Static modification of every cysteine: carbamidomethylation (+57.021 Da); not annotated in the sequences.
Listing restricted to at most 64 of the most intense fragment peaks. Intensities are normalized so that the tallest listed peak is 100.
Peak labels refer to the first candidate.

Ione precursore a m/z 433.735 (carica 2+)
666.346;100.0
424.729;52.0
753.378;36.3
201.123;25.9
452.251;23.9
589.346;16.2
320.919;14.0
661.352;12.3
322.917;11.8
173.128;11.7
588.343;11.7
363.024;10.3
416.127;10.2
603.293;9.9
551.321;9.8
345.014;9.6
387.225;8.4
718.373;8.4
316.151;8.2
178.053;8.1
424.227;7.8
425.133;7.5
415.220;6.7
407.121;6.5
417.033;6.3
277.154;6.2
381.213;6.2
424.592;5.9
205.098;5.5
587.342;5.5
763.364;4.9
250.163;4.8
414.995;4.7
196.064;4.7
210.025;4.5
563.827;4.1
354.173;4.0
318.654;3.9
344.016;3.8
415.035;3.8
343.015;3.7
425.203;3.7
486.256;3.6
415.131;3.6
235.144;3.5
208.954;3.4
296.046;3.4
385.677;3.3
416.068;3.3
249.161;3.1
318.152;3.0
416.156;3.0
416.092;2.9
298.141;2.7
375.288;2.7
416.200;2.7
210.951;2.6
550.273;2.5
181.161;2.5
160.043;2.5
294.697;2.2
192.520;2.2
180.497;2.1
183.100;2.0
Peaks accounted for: {"y3": 381.213, "y4": 452.251, "y5": 551.321, "y6": 666.346, "y7": 753.378, "b2": 201.123, "b3": 316.151, "b4": 415.220, "b5": 486.256, "y2-NH3": 277.154, "b3-H2O": 298.141, "a2": 173.128, "a4": 387.225, "precursor-H2O(2+)": 424.729}
Leading candidate: LSDVASFK
Conf.: 99%
PTMs: none | Theoretical neutral mass: 865.4545 Da | Explained intensity: 52% | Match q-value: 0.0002

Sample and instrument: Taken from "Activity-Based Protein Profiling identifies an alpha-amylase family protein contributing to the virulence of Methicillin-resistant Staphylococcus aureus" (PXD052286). The sample material stems from Staphylococcus aureus. Activity-based protein profiling was used to find active retaining glycosidases in methicillin-resistant Staphylococcus aureus as possible drug targets. Live USA300 JE2 cells were labelled with a cocktail of three biotinylated glycosidase probes or with DMSO vehicle, in three biological replicates, and the probe-bound proteins were enriched on streptavidin and identified by LC-MS/MS. Candidate enzymes were then tested by CRISPRi silencing for growth, biofilm formation and virulence. Recorded for this sample: strain: USA300 JE2; material: cells; medium: tryptic soy agar with 100 mM MgCl2; time: 24 h growth; extract: streptavidin enrichment of probe-labelled proteins. The proteins were cleaved with trypsin. Instrument: LTQ Orbitrap; fragmentation: CID.